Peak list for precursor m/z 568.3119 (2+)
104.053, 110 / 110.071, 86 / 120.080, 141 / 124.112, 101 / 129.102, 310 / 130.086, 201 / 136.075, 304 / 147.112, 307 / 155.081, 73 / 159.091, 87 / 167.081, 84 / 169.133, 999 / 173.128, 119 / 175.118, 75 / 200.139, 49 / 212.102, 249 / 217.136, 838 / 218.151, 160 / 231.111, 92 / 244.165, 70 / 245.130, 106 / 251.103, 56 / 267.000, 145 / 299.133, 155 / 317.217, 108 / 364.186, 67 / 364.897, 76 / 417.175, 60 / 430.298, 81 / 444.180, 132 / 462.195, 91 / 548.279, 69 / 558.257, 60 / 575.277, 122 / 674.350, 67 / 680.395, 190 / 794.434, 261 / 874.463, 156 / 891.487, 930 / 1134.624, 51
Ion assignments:
104.053	immonium M
129.102	y1-H2O
130.086	y1-NH3
136.075	immonium Y
147.112	y1
200.139	y2-H2O
212.102	int PN
217.136	a2
218.151	y2
245.130	b2
251.103	int SY
299.133	int PNS
317.217	y3
364.186	int SYL
430.298	y4
462.195	int PNSY
575.277	int PNSYL
674.350	int PNSYLV
680.395	y6
794.434	y7
874.463	y8-NH3
891.487	y8
Possible sequences:
- IMPNSYLVAK (prob. 99%)
Backbone bonds with an ion: 7 of 9; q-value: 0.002; Order not shown by the fragments: I1-M2, S5-Y6

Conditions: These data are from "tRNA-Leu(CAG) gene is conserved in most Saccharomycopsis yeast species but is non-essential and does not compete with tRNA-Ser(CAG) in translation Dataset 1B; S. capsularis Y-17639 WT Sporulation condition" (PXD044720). The sample was obtained from Saccharomycopsis capsularis. Enzyme: trypsin. Acquisition instrument: Q Exactive. Fragments with a clear isotope pattern were recalculated as singly charged ions.